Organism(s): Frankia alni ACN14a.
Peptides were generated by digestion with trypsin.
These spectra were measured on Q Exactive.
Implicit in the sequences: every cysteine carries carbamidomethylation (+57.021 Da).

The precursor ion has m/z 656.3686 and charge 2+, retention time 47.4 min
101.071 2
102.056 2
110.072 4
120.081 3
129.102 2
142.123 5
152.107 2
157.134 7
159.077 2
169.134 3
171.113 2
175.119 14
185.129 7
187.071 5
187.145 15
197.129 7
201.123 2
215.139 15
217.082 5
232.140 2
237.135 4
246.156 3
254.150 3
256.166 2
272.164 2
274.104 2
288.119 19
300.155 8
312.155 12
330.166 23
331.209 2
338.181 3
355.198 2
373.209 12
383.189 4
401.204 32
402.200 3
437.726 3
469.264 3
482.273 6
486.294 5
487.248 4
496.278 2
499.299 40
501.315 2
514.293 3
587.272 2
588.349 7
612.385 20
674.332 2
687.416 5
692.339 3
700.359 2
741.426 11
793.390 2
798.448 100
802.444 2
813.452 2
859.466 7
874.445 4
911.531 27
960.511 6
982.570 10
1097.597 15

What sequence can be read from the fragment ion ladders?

The uncharged mass of the precursor at m/z 656.3686 (2+) is 1310.723 Da.

y fragments, read from the C-terminus, starting with one water and one proton (19.018):
y1 175.119: +156.101 = R
y2 246.156: +71.037 = A
y(n) 499.299: +253.143 = a gap that fits P + R (order open)
y(n) 612.385: +113.086 = L/I
y(n) 741.426: +129.041 = E
y(n) 798.448: +57.022 = G
y(n) 911.531: +113.083 = L/I
y(n) 982.570: +71.039 = A
y(n) 1097.597: +115.027 = D
Taking the last y ion from MH+ leaves 214.13 = a gap that fits L/I + T (order open)

b-ion ladder, read starting at the N-terminus, from a single proton (1.007):
b2 215.139: +214.132 = a gap that fits L/I + T (order open)
b3 330.166: +115.027 = D
b4 401.204: +71.038 = A
b5 514.293: +113.089 = L/I
b(n) 700.359: +186.066 = a gap that fits W, or A + D, or E + G (order open)

Reading, N- to C-terminus: {214.132}DALGEL{253.143}AR (unresolved stretches are given as masses). Any L could be I.

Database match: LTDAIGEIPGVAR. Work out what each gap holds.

Gap 214.132 -> LT (214.132)
Gap 253.143 -> PGV (253.143)
Total: 1310.719 Da calculated, 1310.723 Da from the precursor.

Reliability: secure
Peak identities: 175.119 [y1] | 246.156 [y2] | 499.299 [y5] | 612.385 [y6] | 741.426 [y7] | 798.448 [y8] | 911.531 [y9] | 982.570 [y10] | 1097.597 [y11] | 215.139 [b2] | 330.166 [b3] | 401.204 [b4] | 514.293 [b5] | 700.359 [b7] | 482.273 [y5-NH3] | 197.129 [b2-H2O] | 312.155 [b3-H2O] | 383.189 [b4-H2O] | 496.278 [b5-H2O] | 187.145 [a2] | 373.209 [a4] | 486.294 [a5] | 157.134 [AI-CO internal] | 159.077 [DA-CO internal] | 171.113 [IG internal] | 185.129 [AI internal] | 187.071 [DA internal] | 217.082 [TD internal] | 254.150 [PGV internal] | 288.119 [TDA internal] | 300.155 [DAI internal] | 102.056 [imm. E]
Likely interfering peptide: VHTPAGEVTLTGDVSAVVGR, 3+, precursor 655.69. Ions: 232.140 [y2] | 237.135 [b2] | 331.209 [y3] | 338.181 [b3] | 501.315 [y5] | 588.349 [y6] | 687.416 [y7] | 692.339 [b7] | 802.444 [y8] | 859.466 [y9] | 960.511 [y10]